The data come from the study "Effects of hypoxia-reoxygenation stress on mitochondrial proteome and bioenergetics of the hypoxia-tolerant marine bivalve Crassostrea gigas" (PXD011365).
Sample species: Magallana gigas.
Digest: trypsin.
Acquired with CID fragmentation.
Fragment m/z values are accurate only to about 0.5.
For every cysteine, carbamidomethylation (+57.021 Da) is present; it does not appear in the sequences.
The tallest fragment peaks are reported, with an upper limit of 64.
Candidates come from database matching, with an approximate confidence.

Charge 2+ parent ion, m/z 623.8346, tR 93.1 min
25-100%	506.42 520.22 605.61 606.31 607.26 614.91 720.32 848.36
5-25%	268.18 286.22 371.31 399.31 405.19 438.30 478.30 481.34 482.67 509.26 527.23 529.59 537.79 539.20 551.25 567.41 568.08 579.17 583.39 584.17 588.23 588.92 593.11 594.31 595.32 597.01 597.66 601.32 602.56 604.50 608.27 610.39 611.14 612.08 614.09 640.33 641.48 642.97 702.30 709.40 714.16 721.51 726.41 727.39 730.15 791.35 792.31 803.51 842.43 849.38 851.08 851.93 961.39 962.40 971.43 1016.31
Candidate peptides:
#1 ATILGALSDETR | 99%
Explained intensity: 56%
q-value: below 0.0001
Order taken from the database: T11-R12
Marked peaks:
  268.18 b3-H2O
  286.22 b3
  371.31 a4
  399.31 b4
  405.19 y3
  438.30 b5-H2O
  481.34 y9++
  509.26 b6-H2O
  520.22 y4
  527.23 b6
  537.79 y10++
  588.23 y11++
  607.26 y5
  608.27 y5 isotope
  614.91 parent-H2O++
  640.33 b7
  641.48 b7 isotope
  702.30 y6-H2O
  709.40 b8-H2O
  720.32 y6
  721.51 y6 isotope
  727.39 b8
  791.35 y7
  792.31 y7 isotope
  842.43 b9
  848.36 y8
  849.38 y8 isotope
  961.39 y9
  962.40 y9 isotope
  971.43 b10